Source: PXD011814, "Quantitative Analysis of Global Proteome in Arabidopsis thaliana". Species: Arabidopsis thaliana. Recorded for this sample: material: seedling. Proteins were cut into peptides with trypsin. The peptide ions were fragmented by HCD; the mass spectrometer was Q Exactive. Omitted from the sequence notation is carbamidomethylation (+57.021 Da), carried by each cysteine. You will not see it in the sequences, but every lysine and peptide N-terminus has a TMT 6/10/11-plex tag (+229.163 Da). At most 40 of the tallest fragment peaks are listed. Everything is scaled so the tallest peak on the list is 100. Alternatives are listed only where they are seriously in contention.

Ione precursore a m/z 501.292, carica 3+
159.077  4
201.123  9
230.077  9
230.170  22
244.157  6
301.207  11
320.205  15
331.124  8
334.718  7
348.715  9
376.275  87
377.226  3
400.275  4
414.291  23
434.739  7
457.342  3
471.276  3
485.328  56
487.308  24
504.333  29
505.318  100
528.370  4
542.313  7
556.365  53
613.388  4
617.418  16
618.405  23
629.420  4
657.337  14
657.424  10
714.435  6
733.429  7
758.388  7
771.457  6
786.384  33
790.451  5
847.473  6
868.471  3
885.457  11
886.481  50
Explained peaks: y1 +K = 376.275, y2 +Q = 504.333, y3 +L = 617.418, b3 +GPS = 471.276, b4 +A = 542.313, b5 +D = 657.337, b6 +E = 786.384, b7 +V = 885.457, y2-NH3 = 487.308, y2-NH3^2+ = 244.157, a6 = 758.388, intact tag = 230.170
Assignment: GPSADEVLQK, probability 0.99
Calculated mass: 1500.8554 Da
Bonds covered: 7 of 9
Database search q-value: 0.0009
Observed mass: 1500.854 Da
Order not fixed by the main ion series: G1-S3